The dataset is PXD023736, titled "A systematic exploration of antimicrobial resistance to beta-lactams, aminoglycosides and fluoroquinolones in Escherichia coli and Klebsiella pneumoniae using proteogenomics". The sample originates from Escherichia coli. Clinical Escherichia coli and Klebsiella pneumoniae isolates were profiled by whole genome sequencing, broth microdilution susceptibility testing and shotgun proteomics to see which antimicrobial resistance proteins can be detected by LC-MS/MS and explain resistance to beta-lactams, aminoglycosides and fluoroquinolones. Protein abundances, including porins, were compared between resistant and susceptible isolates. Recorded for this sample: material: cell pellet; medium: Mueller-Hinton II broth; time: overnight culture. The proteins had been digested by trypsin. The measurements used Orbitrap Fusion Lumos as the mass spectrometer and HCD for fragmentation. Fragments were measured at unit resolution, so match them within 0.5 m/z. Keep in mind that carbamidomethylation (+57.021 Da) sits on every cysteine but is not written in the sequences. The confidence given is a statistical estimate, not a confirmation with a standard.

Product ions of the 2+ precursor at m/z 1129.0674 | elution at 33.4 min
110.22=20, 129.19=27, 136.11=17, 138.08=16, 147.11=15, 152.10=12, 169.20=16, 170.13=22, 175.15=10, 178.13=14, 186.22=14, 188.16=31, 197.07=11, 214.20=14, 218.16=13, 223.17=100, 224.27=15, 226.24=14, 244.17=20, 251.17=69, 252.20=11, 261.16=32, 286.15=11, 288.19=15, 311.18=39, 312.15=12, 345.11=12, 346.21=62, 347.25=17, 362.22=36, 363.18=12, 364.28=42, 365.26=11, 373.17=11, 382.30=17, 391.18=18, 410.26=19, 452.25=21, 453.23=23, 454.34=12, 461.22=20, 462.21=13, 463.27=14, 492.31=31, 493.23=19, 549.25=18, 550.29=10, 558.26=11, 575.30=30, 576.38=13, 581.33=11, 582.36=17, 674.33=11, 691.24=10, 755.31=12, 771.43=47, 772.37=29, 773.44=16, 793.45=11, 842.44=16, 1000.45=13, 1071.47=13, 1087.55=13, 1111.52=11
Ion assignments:
129.19  y1-H2O
136.11  imm(Y)
147.11  y1
223.17  a2
244.17  y2-NH3
251.17  b2
261.16  y2
346.21  b3-H2O
362.22  y3
363.18  y3 isotope
364.28  b3
365.26  b3 isotope
461.22  y4
492.31  b4
549.25  b5
558.26  y5-NH3
575.30  y5
576.38  y5 isotope
674.33  y6
771.43  y7
772.37  y7 isotope
793.45  b7
842.44  y8
1000.45  y10
1071.47  b9
1087.55  y11
First choice: HIIQGPM[Oxidation]YDVSGTAPVNVTNK
Confidence: secure
Elemental formula: C98H157N27O32S; Calculated mass: 2256.1209 Da; Bond coverage: 16 of 20; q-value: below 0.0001; Protein match: Thiol:disulfide interchange protein DsbC (dsbC, P0AEG7); Taxon: Escherichia coli; Measured neutral mass: 2256.120 Da